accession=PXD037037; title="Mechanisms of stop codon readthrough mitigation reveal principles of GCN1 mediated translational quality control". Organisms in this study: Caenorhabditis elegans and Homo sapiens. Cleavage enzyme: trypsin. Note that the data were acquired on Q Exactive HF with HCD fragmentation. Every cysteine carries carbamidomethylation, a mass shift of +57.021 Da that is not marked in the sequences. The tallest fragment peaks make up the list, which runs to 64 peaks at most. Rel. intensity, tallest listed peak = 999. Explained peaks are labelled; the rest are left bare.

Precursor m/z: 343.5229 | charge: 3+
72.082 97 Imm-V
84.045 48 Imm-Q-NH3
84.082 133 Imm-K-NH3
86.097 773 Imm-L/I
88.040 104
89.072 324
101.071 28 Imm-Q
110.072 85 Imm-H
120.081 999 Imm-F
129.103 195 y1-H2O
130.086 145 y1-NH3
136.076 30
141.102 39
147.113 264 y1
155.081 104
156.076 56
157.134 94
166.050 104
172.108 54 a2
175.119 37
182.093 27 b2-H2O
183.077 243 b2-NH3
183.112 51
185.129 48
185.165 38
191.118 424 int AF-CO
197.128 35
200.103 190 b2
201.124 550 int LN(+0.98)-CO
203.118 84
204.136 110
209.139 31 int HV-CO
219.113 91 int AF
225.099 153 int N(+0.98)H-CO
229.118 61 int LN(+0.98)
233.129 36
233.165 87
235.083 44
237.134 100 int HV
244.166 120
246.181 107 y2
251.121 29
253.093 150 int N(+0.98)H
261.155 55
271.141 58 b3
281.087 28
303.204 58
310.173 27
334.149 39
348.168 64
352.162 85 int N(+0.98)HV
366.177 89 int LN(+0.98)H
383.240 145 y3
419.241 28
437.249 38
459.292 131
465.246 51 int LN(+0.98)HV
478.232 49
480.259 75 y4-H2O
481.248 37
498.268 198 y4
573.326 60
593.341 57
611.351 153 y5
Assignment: AQAFLN(+0.98)HVK
How sure: 99%
Other candidates: -
Modified residues: deamidation on N6
Molecular formula: C47H73N13O13
Error: +1.7 ppm
Bonds covered: 7 of 8
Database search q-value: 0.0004